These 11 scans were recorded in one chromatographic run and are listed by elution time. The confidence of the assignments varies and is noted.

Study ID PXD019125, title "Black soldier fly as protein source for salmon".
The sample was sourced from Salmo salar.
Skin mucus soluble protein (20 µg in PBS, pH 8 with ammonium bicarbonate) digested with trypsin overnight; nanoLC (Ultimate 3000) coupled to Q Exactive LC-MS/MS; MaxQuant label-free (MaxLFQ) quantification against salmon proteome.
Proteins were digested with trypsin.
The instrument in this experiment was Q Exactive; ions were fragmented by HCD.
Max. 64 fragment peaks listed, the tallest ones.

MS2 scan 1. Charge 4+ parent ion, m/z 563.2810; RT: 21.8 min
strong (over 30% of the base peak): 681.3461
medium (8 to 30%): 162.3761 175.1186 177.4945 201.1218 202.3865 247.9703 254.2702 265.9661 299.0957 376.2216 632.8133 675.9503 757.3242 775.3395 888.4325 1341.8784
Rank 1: MGERDVSLPAEYRPTEKDR via the M+1 peak (uncertain)
Marked peaks:
m/z 681.3461: y11^2
m/z 757.3242: b7-H2O
m/z 775.3395: b7
m/z 632.8133: y10^2
m/z 175.1186: y1
m/z 888.4325: b8
m/z 201.1218: SL internal

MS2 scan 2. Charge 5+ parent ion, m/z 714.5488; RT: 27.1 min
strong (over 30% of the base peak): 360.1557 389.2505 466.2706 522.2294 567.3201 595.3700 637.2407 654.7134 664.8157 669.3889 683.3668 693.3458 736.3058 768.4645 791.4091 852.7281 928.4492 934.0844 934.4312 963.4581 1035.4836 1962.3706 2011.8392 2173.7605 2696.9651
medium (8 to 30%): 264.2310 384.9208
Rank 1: IAKVEQVPFDASTLHSNNNMAAQHNMVDDGKGK via the M+2 peak (uncertain)
Marked peaks:
m/z 669.3889: b6
m/z 768.4645: b7
m/z 963.4581: y9
m/z 389.2505: y4

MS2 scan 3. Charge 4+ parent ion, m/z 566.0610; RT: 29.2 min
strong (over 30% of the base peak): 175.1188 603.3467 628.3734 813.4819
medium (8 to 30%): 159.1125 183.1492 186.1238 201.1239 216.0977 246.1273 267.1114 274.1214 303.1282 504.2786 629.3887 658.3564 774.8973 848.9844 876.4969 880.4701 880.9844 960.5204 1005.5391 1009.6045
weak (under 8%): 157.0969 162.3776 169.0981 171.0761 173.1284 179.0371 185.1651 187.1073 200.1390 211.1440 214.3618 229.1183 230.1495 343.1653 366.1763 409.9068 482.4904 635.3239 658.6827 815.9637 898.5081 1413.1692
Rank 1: VSTNVEETKAKLM[Oxidation]PIVETVR via the M+1 peak (probable)
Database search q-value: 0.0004
Marked peaks:
m/z 813.4819: y7
m/z 603.3467: y5
m/z 175.1188: y1
m/z 216.0977: TN internal
m/z 159.1125: a2
m/z 504.2786: y4
m/z 1009.6045: y9-CH4SO
m/z 183.1492: PI-CO internal
m/z 303.1282: STN internal
m/z 201.1239: TV internal
m/z 960.5204: y8
m/z 658.3564: y17^3
m/z 815.9637: y14^2
m/z 229.1183: VE internal
m/z 211.1440: PI internal
m/z 187.1073: b2
m/z 200.1390: KA internal
m/z 230.1495: TK internal
m/z 169.0981: b2-H2O
m/z 173.1284: TV-CO internal

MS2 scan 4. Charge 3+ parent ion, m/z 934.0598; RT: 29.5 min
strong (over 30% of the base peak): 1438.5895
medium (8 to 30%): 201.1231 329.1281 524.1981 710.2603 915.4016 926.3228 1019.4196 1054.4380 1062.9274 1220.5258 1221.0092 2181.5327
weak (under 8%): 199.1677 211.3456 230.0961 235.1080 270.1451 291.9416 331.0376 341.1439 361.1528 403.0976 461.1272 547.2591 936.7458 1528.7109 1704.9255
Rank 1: TVC[Carbamidomethyl]PAFSPENC[Carbamidomethyl]VPGTEKTDAN[Deamidated]GC[Carbamidomethyl]C[Carbamidomethyl]K (probable)
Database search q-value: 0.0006
Marked peaks:
m/z 1438.5895: y13
m/z 329.1281: C[Carbamidomethyl]PA internal
m/z 1019.4196: y18^2
m/z 1220.5258: y22^2
m/z 926.3228: y8
m/z 710.2603: y6
m/z 1054.4380: y9
m/z 1062.9274: y19^2
m/z 201.1231: b2
m/z 524.1981: y4
m/z 361.1528: b3
m/z 341.1439: PEN internal
m/z 235.1080: FS internal

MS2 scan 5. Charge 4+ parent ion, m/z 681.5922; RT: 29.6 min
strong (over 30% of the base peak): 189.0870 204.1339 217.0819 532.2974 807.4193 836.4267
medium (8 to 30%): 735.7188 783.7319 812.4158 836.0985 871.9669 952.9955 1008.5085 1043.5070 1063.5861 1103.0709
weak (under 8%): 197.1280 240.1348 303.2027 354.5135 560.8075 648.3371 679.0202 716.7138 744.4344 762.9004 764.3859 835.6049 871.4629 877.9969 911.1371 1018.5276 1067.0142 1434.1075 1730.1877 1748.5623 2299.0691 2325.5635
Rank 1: SEASGSGLEYKAQHVDLRATMSTVGK via the M+1 peak (probable)
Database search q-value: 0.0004
Marked peaks:
m/z 189.0870: a2
m/z 217.0819: b2
m/z 532.2974: y10^2
m/z 836.4267: y24^3 isotope
m/z 204.1339: y2
m/z 807.4193: y15^2
m/z 812.4158: y23^3
m/z 871.9669: y16^2 isotope
m/z 836.0985: y24^3
m/z 1063.5861: y10
m/z 952.9955: y17^2
m/z 1008.5085: y18-H2O^2
m/z 303.2027: y3
m/z 871.4629: y16^2
m/z 762.9004: y14-H2O^2
m/z 764.3859: y21^3

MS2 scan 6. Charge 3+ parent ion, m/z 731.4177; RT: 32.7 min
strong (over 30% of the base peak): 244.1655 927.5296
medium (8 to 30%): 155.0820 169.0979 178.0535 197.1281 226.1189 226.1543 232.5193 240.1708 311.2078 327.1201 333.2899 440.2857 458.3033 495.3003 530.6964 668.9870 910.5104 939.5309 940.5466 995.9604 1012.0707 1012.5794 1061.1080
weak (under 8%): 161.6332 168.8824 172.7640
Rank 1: APGLQVWRVEKMDLKPVPK via the M+1 peak (probable)
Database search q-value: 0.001
Marked peaks:
m/z 244.1655: y2
m/z 927.5296: y8
m/z 226.1189: b3
m/z 1012.5794: y17^2 isotope
m/z 226.1543: y2-H2O
m/z 1012.0707: y17^2
m/z 155.0820: PG internal
m/z 440.2857: y4
m/z 910.5104: y8-NH3
m/z 169.0979: b2
m/z 197.1281: PV internal

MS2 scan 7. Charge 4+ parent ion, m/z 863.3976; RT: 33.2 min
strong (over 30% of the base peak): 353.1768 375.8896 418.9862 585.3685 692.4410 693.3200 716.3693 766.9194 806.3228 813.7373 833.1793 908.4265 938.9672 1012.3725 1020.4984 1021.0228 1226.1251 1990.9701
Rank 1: NDEQC[Carbamidomethyl]HLDPDGKYTEDTRQDYPSVPTLVR via the M+2 peak (uncertain)
Marked peaks:
m/z 1020.4984: y17^2
m/z 1012.3725: b8
m/z 938.9672: y16^2
m/z 585.3685: y5

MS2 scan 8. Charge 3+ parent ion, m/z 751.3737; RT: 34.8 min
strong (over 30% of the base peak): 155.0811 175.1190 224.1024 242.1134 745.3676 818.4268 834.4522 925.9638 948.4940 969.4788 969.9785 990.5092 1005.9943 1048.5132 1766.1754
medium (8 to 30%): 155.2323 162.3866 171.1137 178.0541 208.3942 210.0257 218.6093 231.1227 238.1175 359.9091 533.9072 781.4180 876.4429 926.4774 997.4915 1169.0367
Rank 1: GPSASTDERKAAMNAAEQFIR via the M+2 peak (probable)
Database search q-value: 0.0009
Marked peaks:
m/z 1048.5132: y19^2
m/z 969.9785: y17^2 isotope
m/z 155.0811: b2
m/z 948.4940: y8
m/z 969.4788: y17^2
m/z 242.1134: b3
m/z 925.9638: y16^2
m/z 834.4522: y7
m/z 175.1190: y1
m/z 224.1024: b3-H2O

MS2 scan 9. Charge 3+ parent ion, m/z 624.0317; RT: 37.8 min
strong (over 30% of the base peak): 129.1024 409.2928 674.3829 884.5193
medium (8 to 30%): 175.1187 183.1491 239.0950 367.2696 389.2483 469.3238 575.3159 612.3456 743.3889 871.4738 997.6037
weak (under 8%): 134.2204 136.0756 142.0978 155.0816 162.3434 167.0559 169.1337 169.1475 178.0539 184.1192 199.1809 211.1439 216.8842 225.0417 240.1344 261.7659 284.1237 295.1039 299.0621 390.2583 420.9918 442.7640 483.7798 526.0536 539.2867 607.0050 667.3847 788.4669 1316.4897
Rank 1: KQGGLGAMKIPLVADTLR via the M+2 peak (probable)
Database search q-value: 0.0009
Marked peaks:
m/z 884.5193: y8
m/z 674.3829: y6
m/z 743.3889: b8
m/z 389.2483: y3
m/z 871.4738: b9
m/z 997.6037: y9
m/z 612.3456: b7
m/z 575.3159: y5
m/z 175.1187: y1
m/z 442.7640: y8^2
m/z 240.1344: b2-NH3
m/z 483.7798: b10-H2O^2

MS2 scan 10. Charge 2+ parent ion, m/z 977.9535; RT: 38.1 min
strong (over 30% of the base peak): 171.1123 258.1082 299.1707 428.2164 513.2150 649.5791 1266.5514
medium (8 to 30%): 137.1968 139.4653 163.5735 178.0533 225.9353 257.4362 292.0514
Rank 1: AVQEFITC[Carbamidomethyl]LQNHPEHM via the M+1 peak (probable)
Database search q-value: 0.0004
Marked peaks:
m/z 1266.5514: y10
m/z 513.2150: y4
m/z 258.1082: QE internal
m/z 299.1707: b3
m/z 428.2164: b4
m/z 171.1123: b2

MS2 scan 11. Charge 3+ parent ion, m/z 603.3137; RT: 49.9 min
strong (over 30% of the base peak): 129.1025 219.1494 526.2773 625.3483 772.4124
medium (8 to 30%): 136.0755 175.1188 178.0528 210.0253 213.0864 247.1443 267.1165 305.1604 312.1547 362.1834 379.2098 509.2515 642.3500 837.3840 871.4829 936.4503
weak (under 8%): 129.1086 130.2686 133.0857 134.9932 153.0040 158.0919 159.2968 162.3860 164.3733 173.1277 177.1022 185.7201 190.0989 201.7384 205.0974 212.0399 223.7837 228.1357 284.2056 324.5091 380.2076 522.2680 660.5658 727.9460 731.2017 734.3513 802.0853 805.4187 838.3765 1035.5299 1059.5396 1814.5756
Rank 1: MYKTTPDVVFVFGFR via the M+1 peak (secure)
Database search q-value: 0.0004
Marked peaks:
m/z 772.4124: y6
m/z 526.2773: y4
m/z 625.3483: y5
m/z 219.1494: VF-CO internal
m/z 837.3840: b7
m/z 379.2098: y3
m/z 936.4503: b8
m/z 871.4829: y7
m/z 509.2515: y4-NH3
m/z 175.1188: y1
m/z 213.0864: PD internal
m/z 362.1834: y3-NH3
m/z 136.0755: immonium Y
m/z 247.1443: VF internal
m/z 267.1165: a2
m/z 305.1604: y2-NH3
m/z 312.1547: PDV internal
m/z 642.3500: y11^2
m/z 158.0919: y1-NH3
m/z 1035.5299: b9
m/z 205.0974: FG internal
m/z 177.1022: FG-CO internal